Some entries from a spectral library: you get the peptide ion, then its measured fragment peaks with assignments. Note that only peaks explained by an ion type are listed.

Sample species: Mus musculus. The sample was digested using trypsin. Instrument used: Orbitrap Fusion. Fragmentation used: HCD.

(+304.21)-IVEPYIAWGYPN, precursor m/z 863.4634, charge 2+
[136.076,23] imm Y,
[159.092,28] imm W,
[213.088,19] y2-NH3,
[230.114,100] y2,
[305.216,23] intact tag,
[418.301,16] b1,
[517.371,18] b2,
[646.413,73] b3,
[878.535,11] a5,
[906.529,60] b5,
[1019.616,23] b6,
[1090.650,40] b7
Reliability: secure

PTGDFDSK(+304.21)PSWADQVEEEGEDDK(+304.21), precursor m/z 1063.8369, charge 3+
[120.081,15] imm F,
[159.092,29] imm W,
[171.113,40] a2,
[199.107,28] b2,
[305.214,41] intact tag,
[371.157,39] b4,
[451.321,100] y1,
[520.344,33] SK(+304.21) internal,
[557.236,21] PSWAD internal,
[566.349,56] y2,
[633.254,33] b6,
[681.378,31] y3,
[782.438,24] FDSK(+304.21) internal,
[810.416,27] y4,
[867.443,88] y5,
[996.485,51] y6,
[1125.526,44] y7,
[1152.586,79] b8,
[1254.573,72] y8
Reliability: secure

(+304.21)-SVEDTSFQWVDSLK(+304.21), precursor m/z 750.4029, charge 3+
[101.071,7] imm Q,
[120.081,30] imm F,
[159.092,22] imm W,
[305.216,12] intact tag,
[451.322,100] y1,
[564.407,38] y2,
[620.358,12] b3,
[651.438,12] y3,
[735.386,12] b4,
[766.466,22] y4,
[836.432,7] b5,
[905.455,16] b6-H2O,
[923.465,15] b6,
[1198.594,17] b8
Reliability: secure